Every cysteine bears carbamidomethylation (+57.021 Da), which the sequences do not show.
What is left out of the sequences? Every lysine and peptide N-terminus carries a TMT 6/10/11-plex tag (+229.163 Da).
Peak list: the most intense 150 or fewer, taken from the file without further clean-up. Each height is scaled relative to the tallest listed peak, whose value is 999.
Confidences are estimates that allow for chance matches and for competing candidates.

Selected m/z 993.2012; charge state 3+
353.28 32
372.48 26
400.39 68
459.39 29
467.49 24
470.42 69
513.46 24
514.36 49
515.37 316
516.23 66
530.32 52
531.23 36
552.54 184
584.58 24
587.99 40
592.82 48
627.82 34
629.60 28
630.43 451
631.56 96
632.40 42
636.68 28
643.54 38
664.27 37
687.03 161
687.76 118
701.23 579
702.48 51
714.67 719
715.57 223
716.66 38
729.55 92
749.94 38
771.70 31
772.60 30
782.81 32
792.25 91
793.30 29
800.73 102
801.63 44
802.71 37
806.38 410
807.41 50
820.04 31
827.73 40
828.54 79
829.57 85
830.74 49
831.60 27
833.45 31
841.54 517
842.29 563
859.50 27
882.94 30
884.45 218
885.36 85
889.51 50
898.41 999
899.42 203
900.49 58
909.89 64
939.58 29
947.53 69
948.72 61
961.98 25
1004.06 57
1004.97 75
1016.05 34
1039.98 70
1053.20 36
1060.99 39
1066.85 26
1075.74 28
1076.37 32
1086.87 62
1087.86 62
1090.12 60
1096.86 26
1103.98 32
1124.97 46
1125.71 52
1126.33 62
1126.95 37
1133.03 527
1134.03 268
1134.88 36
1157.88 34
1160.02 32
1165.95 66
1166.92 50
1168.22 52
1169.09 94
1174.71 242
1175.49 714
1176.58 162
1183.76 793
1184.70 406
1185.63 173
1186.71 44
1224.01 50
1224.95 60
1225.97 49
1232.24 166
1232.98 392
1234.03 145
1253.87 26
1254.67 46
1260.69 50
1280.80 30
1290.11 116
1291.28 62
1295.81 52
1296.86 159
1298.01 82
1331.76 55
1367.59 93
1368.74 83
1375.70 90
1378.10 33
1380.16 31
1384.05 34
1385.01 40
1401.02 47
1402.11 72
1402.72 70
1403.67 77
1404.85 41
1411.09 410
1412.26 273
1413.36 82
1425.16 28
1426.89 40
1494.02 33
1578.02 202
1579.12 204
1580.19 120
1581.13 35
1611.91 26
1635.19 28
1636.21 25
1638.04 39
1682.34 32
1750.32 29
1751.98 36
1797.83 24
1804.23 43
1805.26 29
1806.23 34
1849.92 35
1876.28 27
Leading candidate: GLDDVAFRAPEPLALPDAADALAAAAAR
Match probability: 99%
Formula: C129[13C]4H214N35[15N]O41 | Theoretical neutral mass: 2976.5872 Da | Mass error: -1.8 ppm | Bonds covered: 16 of 27 | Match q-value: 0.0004 | From protein: Myosin motor domain-containing protein (PECAL_3P27310, A0A8J2SKQ9) | Location: 778-805 | Protein's organism: Pelagomonas calceolata | Measured neutral mass: 2976.582 Da | Stretches of unproven order: G1-L2, A6-F7, A9-E11, P12-L13, P16-A19, A25-R28
Fragment matches: 372.48 is a2 | 400.39 is b2 | 459.39 is y5 | 515.37 is b3 | 516.23 is b3 iso1 | 530.32 is y6 | 552.54 is b8^2 | 630.43 is b4 | 631.56 is b4 iso1 | 643.54 is y7 | 701.23 is b11^2 | 714.67 is y8 | 715.57 is y8 iso1 | 729.55 is b5 | 806.38 is b13^2 | 829.57 is y9 | 830.74 is y9 iso1 | 841.54 is b14^2 | 898.41 is b15^2 | 947.53 is b7 | 1133.03 is b20^2 | 1168.22 is b21^2 | 1174.71 is b9 or y24^2 | 1183.76 is y13 | 1184.70 is y13 iso1 | 1232.24 is y25^2 | 1290.11 is y26^2 | 1295.81 is b24^2 | 1296.86 is y14 | 1298.01 is y14 iso1 | 1578.02 is y17 | 1579.12 is y17 iso1

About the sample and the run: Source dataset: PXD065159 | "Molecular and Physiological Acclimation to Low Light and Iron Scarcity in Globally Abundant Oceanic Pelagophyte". The sample was prepared from Pelagomonas calceolata. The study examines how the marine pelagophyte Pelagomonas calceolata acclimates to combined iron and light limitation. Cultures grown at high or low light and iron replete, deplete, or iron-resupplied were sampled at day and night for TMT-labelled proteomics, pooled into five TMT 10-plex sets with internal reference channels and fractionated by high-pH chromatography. Sample conditions: strain: CCMP1756; material: cells; medium: Aquil synthetic seawater; mixed conditions: iron replete, deplete and resupply at high and low light, day and night, plus pooled reference; fraction: 9. Cleavage enzyme: trypsin. Fragmentation was carried out by CID, with LTQ Orbitrap Velos as the instrument. Fragment m/z values are accurate only to about 0.5.